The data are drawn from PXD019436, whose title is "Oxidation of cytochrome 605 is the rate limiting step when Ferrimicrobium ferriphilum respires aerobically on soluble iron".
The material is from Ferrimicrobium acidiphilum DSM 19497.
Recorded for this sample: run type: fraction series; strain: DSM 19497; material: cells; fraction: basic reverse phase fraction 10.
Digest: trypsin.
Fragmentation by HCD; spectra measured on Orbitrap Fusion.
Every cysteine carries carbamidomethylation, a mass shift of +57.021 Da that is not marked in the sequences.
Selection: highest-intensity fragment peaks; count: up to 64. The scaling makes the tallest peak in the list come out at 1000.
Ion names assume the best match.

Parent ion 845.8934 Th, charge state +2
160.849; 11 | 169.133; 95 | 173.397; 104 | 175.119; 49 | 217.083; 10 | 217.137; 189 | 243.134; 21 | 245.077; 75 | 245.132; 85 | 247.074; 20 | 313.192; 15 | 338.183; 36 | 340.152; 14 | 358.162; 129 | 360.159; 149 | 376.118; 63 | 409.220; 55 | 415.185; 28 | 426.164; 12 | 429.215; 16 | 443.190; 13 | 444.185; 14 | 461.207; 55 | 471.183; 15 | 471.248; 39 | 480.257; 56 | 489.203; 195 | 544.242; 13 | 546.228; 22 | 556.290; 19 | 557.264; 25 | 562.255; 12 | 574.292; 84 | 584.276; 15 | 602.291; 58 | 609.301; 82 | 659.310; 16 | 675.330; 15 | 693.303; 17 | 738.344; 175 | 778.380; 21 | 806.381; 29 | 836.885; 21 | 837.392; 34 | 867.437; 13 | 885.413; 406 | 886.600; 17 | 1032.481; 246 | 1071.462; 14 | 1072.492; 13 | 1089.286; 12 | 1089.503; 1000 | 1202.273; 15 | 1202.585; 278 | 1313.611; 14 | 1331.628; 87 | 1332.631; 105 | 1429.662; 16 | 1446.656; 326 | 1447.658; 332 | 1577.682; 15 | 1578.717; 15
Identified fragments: y1 (175.119) | y2 (338.183) | y3 (409.220) | y4 (480.257) | y5 (609.301) | y6 (738.344) | y7 (885.413) | y8 (1032.481) | y9 (1089.503) | y10 (1202.585) | y11 (1331.628) | y12 (1446.656) | b2 (245.132) | b3 (360.159) | b4 (489.203) | b5 (602.291) | b6 (659.310) | b7 (806.381) | y11-H2O (1313.611) | b5-H2O (584.276) | a2 (217.137) | a4 (461.207) | a5 (574.292) | a7 (778.380) | precursor-H2O(2+) (836.885) | int. DE-CO (217.083) | int. EL (243.134) | int. DE (245.077) | int. MD (247.074) | int. DEL-H2O (340.152) | int. DEL (358.162) | int. MDE (376.118) | int. DELG (415.185) | precursor-H2O(2+) M+1 (837.392) | y11 M+1 (1332.631) | y12 M+1 (1447.658)
Plausible peptides:
#1 LMDELGFFEEAAYR, 99%
Theoretical neutral mass: 1689.7709 Da | Intensity explained: 89% | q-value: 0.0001 | Protein match: DUF885 domain-containing protein (FEAC_05090, A0A0D8FX93) | Residues: 417-430 | Protein's organism: Ferrimicrobium acidiphilum | Precursor neutral mass: 1689.772 Da